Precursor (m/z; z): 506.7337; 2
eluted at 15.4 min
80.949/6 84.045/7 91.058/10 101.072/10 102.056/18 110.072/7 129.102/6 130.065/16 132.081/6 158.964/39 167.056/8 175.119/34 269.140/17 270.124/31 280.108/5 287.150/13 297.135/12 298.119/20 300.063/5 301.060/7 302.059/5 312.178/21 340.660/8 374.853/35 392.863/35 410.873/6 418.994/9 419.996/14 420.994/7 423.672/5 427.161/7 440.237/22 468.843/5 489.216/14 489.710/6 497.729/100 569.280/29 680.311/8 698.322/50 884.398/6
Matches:
- QWEEQHR - 99%
Modifications: none; Backbone bonds with an ion: 6 of 6; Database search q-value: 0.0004; Protein: E3 ubiquitin-protein ligase RNF31 (RNF31, Q96EP0); Protein positions: 831-837; Taxon: Homo sapiens
Annotated peaks: 175.12 (y_1); 312.18 (y_2); 440.24 (y_3); 569.28 (y_4); 698.32 (y_5); 884.40 (y_6); 680.31 (y_5-H2O); 340.66 (y_5-H2O^2); 297.14 (b_2-H2O); 298.12 (b_2-NH3); 427.16 (b_3-NH3); 101.07 (a_1); 287.15 (a_2); 497.73 (parent-H2O^2); 84.05 (imm E-H2O); 102.06 (imm E); 110.07 (imm H)

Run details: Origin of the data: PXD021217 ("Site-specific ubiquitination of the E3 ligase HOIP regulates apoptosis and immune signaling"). Sample origin: Homo sapiens. Sample details: strain: HEK293T; material: cells; extract: GST-linear TUBE pulldown, in-gel tryptic digest. Digest: trypsin. MS2 spectra: HCD, acquired on Q Exactive.